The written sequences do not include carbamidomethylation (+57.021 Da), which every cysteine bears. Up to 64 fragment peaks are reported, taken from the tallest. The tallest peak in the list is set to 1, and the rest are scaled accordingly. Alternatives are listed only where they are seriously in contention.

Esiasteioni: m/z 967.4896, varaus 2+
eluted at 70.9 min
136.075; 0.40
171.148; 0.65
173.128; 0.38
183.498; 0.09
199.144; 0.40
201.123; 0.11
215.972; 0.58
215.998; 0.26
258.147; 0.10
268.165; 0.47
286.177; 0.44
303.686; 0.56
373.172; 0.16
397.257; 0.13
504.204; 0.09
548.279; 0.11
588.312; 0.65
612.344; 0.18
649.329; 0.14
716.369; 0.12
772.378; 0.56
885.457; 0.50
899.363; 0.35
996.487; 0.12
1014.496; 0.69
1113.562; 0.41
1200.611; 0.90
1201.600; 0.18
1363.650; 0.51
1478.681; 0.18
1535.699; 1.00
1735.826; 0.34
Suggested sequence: VVSIGDYSVELCGGTHLK [confident]
Modifications: only the fixed ones | Elemental formula: C84H136N22O28S | Error: +1.6 ppm | Cleavages seen: 12 of 17 | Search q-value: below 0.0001 | Organism: Streptococcus mutans | Measured neutral mass: 1932.965 Da | Residues the ladder does not order: G13-T15, H16-K18
Assignments:
136.075; 0.40 (Imm-Y)
171.148; 0.65 (a2)
173.128; 0.38 (int SI-CO)
183.498; 0.09 (none)
199.144; 0.40 (b2)
201.123; 0.11 (int SI)
215.972; 0.58 (none)
215.998; 0.26 (none)
258.147; 0.10 (none)
268.165; 0.47 (b3-H2O)
286.177; 0.44 (b3)
303.686; 0.56 (none)
373.172; 0.16 (int SIGD)
397.257; 0.13 (y3)
504.204; 0.09 (none)
548.279; 0.11 (y10-H2O++)
588.312; 0.65 (none)
612.344; 0.18 (y6)
649.329; 0.14 (none)
716.369; 0.12 (b7-H2O)
772.378; 0.56 (y7)
885.457; 0.50 (y8)
899.363; 0.35 (none)
996.487; 0.12 (y9-H2O)
1014.496; 0.69 (y9)
1113.562; 0.41 (y10)
1200.611; 0.90 (y11)
1201.600; 0.18 (none)
1363.650; 0.51 (y12)
1478.681; 0.18 (y13)
1535.699; 1.00 (y14)
1735.826; 0.34 (y16)

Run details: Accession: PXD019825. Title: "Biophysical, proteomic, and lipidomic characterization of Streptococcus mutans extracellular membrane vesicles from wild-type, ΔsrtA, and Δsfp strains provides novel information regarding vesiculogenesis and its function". The analysed material came from Streptococcus mutans serotype C. Sample conditions: material: cytoplasmic membrane; medium: Terleckyj defined medium; genotype: wild type. Protease used: trypsin. What were the spectra measured on? Q Exactive HF.